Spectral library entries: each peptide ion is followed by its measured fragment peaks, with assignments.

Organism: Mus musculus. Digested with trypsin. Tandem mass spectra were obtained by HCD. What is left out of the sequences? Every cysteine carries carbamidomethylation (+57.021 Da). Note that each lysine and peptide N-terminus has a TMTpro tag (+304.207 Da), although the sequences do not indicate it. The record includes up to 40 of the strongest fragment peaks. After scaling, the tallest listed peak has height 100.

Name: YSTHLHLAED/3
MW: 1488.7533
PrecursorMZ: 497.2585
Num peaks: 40
136.076 4 Imm-Y
173.092 9 AE-CO internal
185.129 3 LA internal
201.087 14 AE internal
223.155 7 HL-CO internal
227.066 7
245.077 44 y2-H2O
251.150 10 HL internal
263.087 5 y2
304.177 4
316.114 2 y3-H2O
339.193 5
348.525 5
364.234 3 LHL internal
376.888 3
383.215 5
386.219 7
388.207 5 b4-H2O^2
397.212 18 b4^2
409.898 6
452.913 7
453.754 15 b5^2
468.278 6 b1
491.255 4 prec-H2O^3
508.286 47
513.279 5 b6-H2O^2
521.783 4
522.283 100 b6^2
537.300 3 b2-H2O
555.310 6 b2
564.828 11
578.825 32 b7^2
614.344 24 b8^2
638.347 4 b3-H2O
656.357 12 b3
678.865 9 b9^2
765.422 5 a4
793.416 22 b4
878.506 5 a5
906.500 41 b5
Conf.: very strong, 99%